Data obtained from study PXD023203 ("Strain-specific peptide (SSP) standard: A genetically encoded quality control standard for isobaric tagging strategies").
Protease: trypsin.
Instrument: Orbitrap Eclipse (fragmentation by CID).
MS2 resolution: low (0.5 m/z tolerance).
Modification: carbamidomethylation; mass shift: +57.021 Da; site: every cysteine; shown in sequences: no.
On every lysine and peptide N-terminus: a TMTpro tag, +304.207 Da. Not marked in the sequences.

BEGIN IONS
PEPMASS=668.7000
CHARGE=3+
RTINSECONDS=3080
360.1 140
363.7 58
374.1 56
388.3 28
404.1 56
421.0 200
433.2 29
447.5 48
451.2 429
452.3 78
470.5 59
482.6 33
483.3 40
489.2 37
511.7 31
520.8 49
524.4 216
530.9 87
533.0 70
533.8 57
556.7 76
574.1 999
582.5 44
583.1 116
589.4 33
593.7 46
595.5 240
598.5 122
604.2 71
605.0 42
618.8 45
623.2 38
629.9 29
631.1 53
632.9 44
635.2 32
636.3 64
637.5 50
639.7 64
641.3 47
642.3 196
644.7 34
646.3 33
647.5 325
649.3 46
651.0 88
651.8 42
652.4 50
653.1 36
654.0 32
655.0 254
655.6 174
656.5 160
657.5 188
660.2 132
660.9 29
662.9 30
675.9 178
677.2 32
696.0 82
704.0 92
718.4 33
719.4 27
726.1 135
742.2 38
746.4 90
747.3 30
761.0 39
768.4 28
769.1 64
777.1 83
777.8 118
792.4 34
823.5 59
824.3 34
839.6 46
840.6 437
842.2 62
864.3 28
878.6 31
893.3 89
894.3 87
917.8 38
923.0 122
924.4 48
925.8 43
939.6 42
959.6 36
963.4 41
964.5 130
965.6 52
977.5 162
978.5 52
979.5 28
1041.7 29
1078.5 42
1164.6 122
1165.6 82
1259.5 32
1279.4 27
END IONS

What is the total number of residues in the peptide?
Residue count: 13.

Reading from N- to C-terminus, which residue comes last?
Residue: lysine (K).

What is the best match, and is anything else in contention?
QQNAFATVNAGM[Oxidation]K (confidence 99%)

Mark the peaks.
421.0  y5++
451.2  y1
452.3  y1 13C
520.8  y7++
524.4  b7-H2O++
574.1  b8-H2O++
583.1  b8++
598.5  y2
629.9  y9++
647.5  a3
655.6  y3
704.0  b11++
746.4  b4
747.3  b4 13C
840.6  y5
893.3  b5
939.6  y6
964.5  b6
965.6  b6 13C
1164.6  b8
1165.6  b8 13C

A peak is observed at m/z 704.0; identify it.
m/z 704.0, ion b11++, the first 11 residues (QQNAFATVNAG), charge 2+.